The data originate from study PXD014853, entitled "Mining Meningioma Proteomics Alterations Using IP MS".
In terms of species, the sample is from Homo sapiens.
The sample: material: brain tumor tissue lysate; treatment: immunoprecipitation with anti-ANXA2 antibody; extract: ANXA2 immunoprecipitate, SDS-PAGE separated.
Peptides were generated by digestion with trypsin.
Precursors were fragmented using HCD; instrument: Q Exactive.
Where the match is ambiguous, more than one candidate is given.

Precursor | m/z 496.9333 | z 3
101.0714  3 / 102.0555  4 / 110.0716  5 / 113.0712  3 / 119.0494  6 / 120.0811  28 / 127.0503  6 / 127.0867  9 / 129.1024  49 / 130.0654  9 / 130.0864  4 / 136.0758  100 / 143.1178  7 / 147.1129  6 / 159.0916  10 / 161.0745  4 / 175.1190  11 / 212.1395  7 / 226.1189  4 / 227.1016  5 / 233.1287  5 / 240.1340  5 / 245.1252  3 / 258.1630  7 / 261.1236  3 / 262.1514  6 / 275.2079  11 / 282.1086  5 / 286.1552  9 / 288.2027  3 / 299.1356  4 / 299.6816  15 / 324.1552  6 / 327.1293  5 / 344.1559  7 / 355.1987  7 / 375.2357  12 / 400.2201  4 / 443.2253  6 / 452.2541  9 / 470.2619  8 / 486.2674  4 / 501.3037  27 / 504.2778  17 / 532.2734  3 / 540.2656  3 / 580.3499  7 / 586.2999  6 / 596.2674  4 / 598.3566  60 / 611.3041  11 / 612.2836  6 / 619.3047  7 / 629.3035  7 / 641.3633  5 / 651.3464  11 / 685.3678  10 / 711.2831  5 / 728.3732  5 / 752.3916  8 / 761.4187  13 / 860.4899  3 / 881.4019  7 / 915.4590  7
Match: [Carbamyl]-GDKVWVYPPEKK (confidence 85%); alternatively none of these (confidence 15%)
Monoisotopic mass: 1487.7773 Da
Mass error: +0.5 ppm
Share of listed intensity explained: 60%
Backbone bonds with an ion: 8 of 11
Protein's organism: Homo sapiens
Observed mass: 1487.778 Da
Order not shown by the fragments: G1-K3, P9-E10
Fragment assignments: 136.0758 = immonium Y, 598.3566 = y5, 129.1024 = y1-H2O, 501.3037 = y4, 299.6816 = y5++, 761.4187 = y6, 275.2079 = y2, 159.0916 = immonium W, 452.2541 = int(PPEK), 286.1552 = int(VW), 344.1559 = b3, 355.1987 = int(PEK), 629.3035 = b5, 580.3499 = y5-H2O, 147.1129 = y1, 443.2253 = b4, 324.1552 = int(PPE), 612.2836 = b5-NH3, 728.3732 = b6, 227.1016 = int(PE), 327.1293 = b3-NH3, 233.1287 = int(YP-CO), 102.0555 = immonium E, 130.0864 = y1-NH3, 261.1236 = int(YP), 860.4899 = y7